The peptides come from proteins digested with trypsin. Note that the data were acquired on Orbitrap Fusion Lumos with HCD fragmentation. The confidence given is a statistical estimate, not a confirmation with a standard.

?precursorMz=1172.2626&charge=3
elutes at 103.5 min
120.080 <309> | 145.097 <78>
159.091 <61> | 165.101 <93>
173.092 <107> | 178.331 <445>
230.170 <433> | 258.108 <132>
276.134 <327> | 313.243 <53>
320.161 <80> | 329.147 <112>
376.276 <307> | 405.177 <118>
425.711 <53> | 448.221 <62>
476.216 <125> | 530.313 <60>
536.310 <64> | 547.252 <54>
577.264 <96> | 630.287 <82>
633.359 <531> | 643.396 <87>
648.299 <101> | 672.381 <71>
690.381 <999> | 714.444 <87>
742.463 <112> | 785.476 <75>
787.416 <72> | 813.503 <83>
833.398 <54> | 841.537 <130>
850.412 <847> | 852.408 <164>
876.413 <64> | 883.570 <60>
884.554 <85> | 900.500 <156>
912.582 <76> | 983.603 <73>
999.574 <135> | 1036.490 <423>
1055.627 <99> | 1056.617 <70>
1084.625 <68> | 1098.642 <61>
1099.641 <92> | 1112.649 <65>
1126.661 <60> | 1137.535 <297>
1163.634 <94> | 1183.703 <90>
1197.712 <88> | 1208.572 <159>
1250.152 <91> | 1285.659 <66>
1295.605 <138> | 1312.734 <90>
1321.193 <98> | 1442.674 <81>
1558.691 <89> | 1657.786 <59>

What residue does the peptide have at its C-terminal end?
K, that is, lysine.

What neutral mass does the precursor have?
From (m/z − 1.00728) × 3 we get 3513.766 Da.

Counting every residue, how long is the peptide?
28 residues.

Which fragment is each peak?
376.276 = y1 +K[TMT6plex], 536.310 = y2 +C[Carbamidomethyl], 633.359 = y3 +P, 690.381 = y4 +G, 850.412 = y5 +C[Carbamidomethyl], 425.711 = y5²⁺, 1036.490 = y6 +W, 1137.535 = y7 +T, 1208.572 = y8 +A, 1295.605 = y9 +S, 1442.674 = y10 +F, 173.092 = b2 +TA, 320.161 = b3 +F, 448.221 = b4 +Q, 577.264 = b5 +E, 648.299 = b6 +A, 876.413 = b8 +LD, 630.287 = b6-H2O, 145.097 = a2, 258.108 = internal-QE, 276.134 = internal-FQ, 329.147 = internal-QEA, 405.177 = internal-FQE, 476.216 = internal-AFQE, 530.313 = internal-GDK[TMT6plex], 643.396 = internal-GDK[TMT6plex]L, 120.080 = Imm-F, 159.091 = Imm-W, 230.170 = intact tag

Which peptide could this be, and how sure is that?
TAFQEALDAAGDK[TMT6plex]LVVVDFSATWC[Carbamidomethyl]GPC[Carbamidomethyl]K[TMT6plex] (prob. 0.99)

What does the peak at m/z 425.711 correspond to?
It is y5²⁺ at m/z 425.711: the last 5 residues (CGPCK), charge 2+.

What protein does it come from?
Thioredoxin (TXN, P10599), residues 9 to 36.